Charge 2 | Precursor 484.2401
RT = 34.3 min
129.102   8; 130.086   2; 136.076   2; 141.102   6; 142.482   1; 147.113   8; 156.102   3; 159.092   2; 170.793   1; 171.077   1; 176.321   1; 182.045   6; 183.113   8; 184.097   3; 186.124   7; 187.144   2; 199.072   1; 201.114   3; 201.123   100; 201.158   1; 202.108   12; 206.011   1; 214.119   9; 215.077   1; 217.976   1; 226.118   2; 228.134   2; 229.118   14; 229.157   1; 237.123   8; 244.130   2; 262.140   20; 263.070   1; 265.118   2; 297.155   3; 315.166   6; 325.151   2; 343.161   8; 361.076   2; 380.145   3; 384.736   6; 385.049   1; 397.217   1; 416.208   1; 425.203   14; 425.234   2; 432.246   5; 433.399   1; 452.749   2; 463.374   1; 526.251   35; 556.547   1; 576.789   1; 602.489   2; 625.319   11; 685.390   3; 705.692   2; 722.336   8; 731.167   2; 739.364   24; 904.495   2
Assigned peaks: 147.113: y1 +K | 262.140: y2 +D | 425.203: y3 +Y | 526.251: y4 +T | 625.319: y5 +V | 739.364: y6 +N | 229.118: b2 +DL | 343.161: b3 +N | 129.102: y1-H2O | 130.086: y1-NH3 | 244.130: y2-H2O | 722.336: y6-NH3 | 325.151: b3-H2O | 201.123: a2 | 315.166: a3 | 186.124: int NV-CO | 214.119: int NV | 228.134: int LN | 237.123: int TY-CO | 265.118: int TY | 380.145: int TYD | 136.076: imm Y
Matches:
1. DLNVTYDK - 0.99
Modified residues: none; Elemental formula: C42H66N10O16; Monoisotopic mass: 966.4658 Da; Explained intensity: 75%; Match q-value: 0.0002; Organism: Candidatus Thiodictyon; Residues the ladder does not order: D1-L2

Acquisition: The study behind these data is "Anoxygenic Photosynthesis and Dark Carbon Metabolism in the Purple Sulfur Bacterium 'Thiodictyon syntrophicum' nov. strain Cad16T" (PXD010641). The biological source of the sample is Candidatus Thiodictyon syntrophicum str. Cad16. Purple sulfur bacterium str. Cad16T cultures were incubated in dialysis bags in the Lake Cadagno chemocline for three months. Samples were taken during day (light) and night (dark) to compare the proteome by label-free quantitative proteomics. Sample conditions: strain: Cad16T; genome: GCA_002813775.1; material: cells from in situ dialysis bag culture; medium: autotrophic Pfennig's medium II; setting: Lake Cadagno chemocline, in situ. Peptides were produced with trypsin as the protease. MS2 spectra: HCD, acquired on Q Exactive.